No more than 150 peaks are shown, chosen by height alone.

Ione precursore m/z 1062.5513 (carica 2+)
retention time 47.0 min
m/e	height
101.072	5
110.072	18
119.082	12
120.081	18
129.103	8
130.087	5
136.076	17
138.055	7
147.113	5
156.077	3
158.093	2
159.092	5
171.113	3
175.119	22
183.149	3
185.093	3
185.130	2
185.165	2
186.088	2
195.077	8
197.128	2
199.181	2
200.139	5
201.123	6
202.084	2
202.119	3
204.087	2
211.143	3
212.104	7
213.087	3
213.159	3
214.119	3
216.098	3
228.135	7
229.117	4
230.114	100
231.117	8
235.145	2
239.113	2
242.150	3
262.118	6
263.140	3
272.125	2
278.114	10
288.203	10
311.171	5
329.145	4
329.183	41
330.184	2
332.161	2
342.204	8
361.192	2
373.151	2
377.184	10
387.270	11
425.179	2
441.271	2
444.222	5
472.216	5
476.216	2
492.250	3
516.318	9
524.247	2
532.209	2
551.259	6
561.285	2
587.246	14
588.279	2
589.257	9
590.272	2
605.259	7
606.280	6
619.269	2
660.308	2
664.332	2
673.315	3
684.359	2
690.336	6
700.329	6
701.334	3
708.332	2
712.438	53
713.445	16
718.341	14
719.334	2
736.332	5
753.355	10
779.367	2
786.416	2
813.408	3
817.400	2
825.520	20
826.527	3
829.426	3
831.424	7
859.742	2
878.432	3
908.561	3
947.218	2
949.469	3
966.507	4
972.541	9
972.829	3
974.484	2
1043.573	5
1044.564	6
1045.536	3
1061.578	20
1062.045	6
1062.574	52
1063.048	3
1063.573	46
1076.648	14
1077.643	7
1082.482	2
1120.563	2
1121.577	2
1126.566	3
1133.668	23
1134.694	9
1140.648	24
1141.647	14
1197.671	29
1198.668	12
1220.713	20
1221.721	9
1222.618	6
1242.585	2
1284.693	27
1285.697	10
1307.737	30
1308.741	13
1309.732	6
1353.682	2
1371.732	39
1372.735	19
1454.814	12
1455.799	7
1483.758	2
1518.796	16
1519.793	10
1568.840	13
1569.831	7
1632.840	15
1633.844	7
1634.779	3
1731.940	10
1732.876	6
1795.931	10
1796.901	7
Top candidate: TQVYNFSSGPAM[Oxidation]LPVEVLR, 90%
Modified residues: oxidation on M12 | Theoretical neutral mass: 2123.0721 Da | Precursor mass error: +7.5 ppm | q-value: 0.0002 | Observed mass: 2123.088 Da | Residues the ladder does not order: T1-Q2, P10-A11, P14-V15
Ion assignments:
* 175.119 = y1+
* 288.203 = y2+
* 387.270 = y3+
* 516.318 = y4+
* 712.438 = y6+
* 825.520 = y7+
* 972.541 = y8+
* 1140.648 = y10+
* 1197.671 = y11+
* 1284.693 = y12+
* 1371.732 = y13+
* 1518.796 = y14+
* 1632.840 = y15+
* 1795.931 = y16+
* 230.114 = b2+
* 329.183 = b3+
* 492.250 = b4+
* 606.280 = b5+
* 753.355 = b6+
* 158.093 = y1-NH3+
* 908.561 = y8-CH4SO+
* 1076.648 = y10-CH4SO+
* 1133.668 = y11-CH4SO+
* 1307.737 = y13-CH4SO+
* 1568.840 = y15-CH4SO+
* 212.104 = b2-H2O+
* 213.087 = b2-NH3+
* 311.171 = b3-H2O+
* 588.279 = b5-H2O+
* 589.257 = b5-NH3+
* 736.332 = b6-NH3+
* 202.119 = a2+
* 183.149 = int. LP-CO
* 185.165 = int. VL-CO
* 197.128 = int. PV
* 200.139 = int. QV-CO
* 201.123 = int. VE-CO
* 211.143 = int. LP
* 213.159 = int. VL
* 228.135 = int. QV
* 229.117 = int. VE
* 235.145 = int. VY-CO
* 262.118 = int. NF
* 263.140 = int. VY
* 278.114 = int. YN
* 329.145 = int. SSGP
* 342.204 = int. EVL
* 377.184 = int. VYN
* 425.179 = int. YNF
* 441.271 = int. VEVL
* 524.247 = int. VYNF
* 101.072 = imm Q
* 120.081 = imm F
* 136.076 = imm Y
* 231.117 = b2+ isotope
* 330.184 = b3+ isotope
* 713.445 = y6+ isotope
* 826.527 = y7+ isotope
* 1077.643 = y10-CH4SO+ isotope
* 1141.647 = y10+ isotope
* 1198.668 = y11+ isotope
* 1285.697 = y12+ isotope
* 1308.741 = y13-CH4SO+ isotope
* 1372.735 = y13+ isotope
* 1519.793 = y14+ isotope
* 1569.831 = y15-CH4SO+ isotope
* 1633.844 = y15+ isotope

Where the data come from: Digestion of the proteins employed trypsin. What were the spectra measured on? Q Exactive.